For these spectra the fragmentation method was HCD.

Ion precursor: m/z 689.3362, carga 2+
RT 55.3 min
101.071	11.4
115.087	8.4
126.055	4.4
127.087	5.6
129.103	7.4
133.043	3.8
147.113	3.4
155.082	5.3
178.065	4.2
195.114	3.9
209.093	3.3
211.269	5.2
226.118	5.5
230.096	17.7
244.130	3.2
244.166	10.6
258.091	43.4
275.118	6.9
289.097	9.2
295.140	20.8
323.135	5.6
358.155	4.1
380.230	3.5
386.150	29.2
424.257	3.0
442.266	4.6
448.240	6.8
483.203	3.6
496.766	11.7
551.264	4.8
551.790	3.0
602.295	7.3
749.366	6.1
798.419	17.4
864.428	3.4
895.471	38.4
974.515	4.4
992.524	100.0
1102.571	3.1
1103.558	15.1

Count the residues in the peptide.
Peptide length = 12 residues.

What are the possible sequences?
PC(cam)QPPPVC(cam)PTPK
Confidence in the match: 99%

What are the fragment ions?
m/z 147.113: y1
m/z 244.166: y2
m/z 442.266: y4
m/z 602.295: y5
m/z 798.419: y7
m/z 895.471: y8
m/z 448.240: y8++
m/z 992.524: y9
m/z 496.766: y9++
m/z 258.091: b2
m/z 386.150: b3
m/z 483.203: b4
m/z 129.103: y1-H2O
m/z 424.257: y4-H2O
m/z 974.515: y9-H2O
m/z 1102.571: y10-H2O
m/z 1103.558: y10-NH3
m/z 551.790: y10-H2O++
m/z 230.096: a2
m/z 358.155: a3
m/z 195.114: int. PP
m/z 226.118: int. QP
m/z 289.097: int. C(cam)Q
m/z 551.264: int. PPPVC(cam)
m/z 101.071: Q immonium
m/z 133.043: C(cam) immonium

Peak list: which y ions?
y1, y2, y4, y5, y7, y8 and y9.